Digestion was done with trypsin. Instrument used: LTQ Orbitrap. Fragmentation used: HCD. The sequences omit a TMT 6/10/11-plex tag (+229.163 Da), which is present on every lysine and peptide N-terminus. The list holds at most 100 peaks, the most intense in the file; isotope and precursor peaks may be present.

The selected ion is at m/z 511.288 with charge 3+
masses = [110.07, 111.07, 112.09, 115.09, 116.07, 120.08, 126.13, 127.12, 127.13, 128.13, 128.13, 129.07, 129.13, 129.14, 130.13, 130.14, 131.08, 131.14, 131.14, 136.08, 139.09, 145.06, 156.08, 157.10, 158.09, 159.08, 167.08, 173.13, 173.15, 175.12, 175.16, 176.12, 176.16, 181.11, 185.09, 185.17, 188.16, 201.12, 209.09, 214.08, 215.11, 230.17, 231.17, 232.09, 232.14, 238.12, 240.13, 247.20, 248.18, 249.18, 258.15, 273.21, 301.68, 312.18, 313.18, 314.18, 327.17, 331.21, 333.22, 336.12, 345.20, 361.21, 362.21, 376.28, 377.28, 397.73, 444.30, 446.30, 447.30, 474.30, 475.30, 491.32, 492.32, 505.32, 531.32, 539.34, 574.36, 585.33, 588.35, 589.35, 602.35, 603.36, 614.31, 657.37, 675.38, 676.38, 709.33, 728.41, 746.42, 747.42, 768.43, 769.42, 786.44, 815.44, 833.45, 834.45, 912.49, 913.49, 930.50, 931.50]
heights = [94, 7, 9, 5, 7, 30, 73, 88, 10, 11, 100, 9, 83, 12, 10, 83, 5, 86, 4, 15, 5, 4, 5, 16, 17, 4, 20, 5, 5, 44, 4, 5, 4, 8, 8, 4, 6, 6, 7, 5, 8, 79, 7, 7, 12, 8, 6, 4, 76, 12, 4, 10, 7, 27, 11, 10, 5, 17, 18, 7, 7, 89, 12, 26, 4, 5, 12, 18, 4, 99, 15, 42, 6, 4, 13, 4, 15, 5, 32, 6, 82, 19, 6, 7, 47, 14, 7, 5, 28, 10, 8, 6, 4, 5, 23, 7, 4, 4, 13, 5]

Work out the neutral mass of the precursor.
Take the m/z, subtract 1.00728, multiply what remains by 3, and you get 1530.842 Da.

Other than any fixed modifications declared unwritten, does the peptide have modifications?
No modifications to list.

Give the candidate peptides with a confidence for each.
1) MIQPSASGSLVGR (0.99)

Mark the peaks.
128.13 [reporter ion] | 474.30 [b2] | 361.21 [b1] | 127.12 [reporter ion] | 131.14 [reporter ion] | 130.14 [reporter ion] | 129.13 [reporter ion] | 602.35 [b3] | 230.17 [intact tag] | 126.13 [reporter ion] | 675.38 [y7] | 175.12 [y1] | 588.35 [y6] | 746.42 [y8] | 833.45 [y9] | 167.08 [internal PS-H2O] | 603.36 [b3 isotope] | 446.30 [a2] | 333.22 [a1] | 331.21 [y3] | 158.09 [y1-NH3] | 157.10 [internal VG] | 475.30 [b2 isotope] | 574.36 [a3] | 676.38 [y7 isotope] | 930.50 [y10] | 531.32 [y5] | 362.21 [b1 isotope] | 129.14 [reporter ion] | 232.14 [y2] | 444.30 [y4] | 128.13 [reporter ion] | 130.13 [reporter ion] | 127.13 [reporter ion] | 747.42 [y8 isotope] | 112.09 [R-NH3 immonium] | 768.43 [b5-H2O] | 215.11 [y2-NH3] | 185.09 [internal PS] | 231.17 [intact tag isotope] | 834.45 [y9 isotope] | 232.09 [internal SGS] | 657.37 [y7-H2O] | 589.35 [y6 isotope] | 769.42 [b5-NH3] | 240.13 [internal GSL-H2O] | 201.12 [internal SL] | 176.12 [y1 isotope] | 728.41 [y8-H2O] | 173.13 [internal SL-CO] | 931.50 [y10 isotope] | 815.44 [y9-H2O] | 131.08 [internal SA-CO] | 585.33 [b3-NH3] | 214.08 [internal SGS-H2O] | 159.08 [internal SA] | 912.49 [y10-H2O] | 258.15 [internal GSL] | 131.14 [reporter ion] | 786.44 [b5] | 913.49 [y10-H2O isotope] | 447.30 [a2 isotope] | 145.06 [internal SG]

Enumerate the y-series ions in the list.
y1, y2, y3, y4, y5, y6, y7, y8, y9 and y10.

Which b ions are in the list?
b1, b2, b3 and b5.